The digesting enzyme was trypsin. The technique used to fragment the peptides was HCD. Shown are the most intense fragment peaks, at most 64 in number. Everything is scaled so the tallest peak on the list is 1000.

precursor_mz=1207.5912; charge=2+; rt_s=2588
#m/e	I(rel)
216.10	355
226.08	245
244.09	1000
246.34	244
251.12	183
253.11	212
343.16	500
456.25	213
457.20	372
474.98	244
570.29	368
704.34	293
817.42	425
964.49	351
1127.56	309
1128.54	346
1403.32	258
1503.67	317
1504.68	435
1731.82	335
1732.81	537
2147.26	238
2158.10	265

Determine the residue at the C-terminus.
That is lysine (K).

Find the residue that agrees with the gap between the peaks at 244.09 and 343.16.
gap=99.07; residue=valine (V); residue mass=99.07

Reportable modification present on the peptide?
No reportable modification.

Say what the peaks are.
y6 at 704.34 | y7 at 817.42 | y8 at 964.49 | y9 at 1127.56 | y12 at 1503.67 | y14 at 1731.82 | b2 at 244.09 | b3 at 343.16 | b4 at 457.20 | b5 at 570.29 | b2-H2O at 226.08 | a2 at 216.10 | y12+i at 1504.68 | y14+i at 1732.81

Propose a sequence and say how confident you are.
{"NEVNLLDINDFYFLNNTNNK": "99%"}

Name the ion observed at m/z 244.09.
At m/z 244.09: b2, corresponding to the first 2 residues (NE), charge 1+.

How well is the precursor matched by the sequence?
The m/z calculates to 1207.5848, so the error is +5.3 ppm.

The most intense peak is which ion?
The peak at m/z 244.09 comes from b2, that is, the first 2 residues (NE), charge 1+.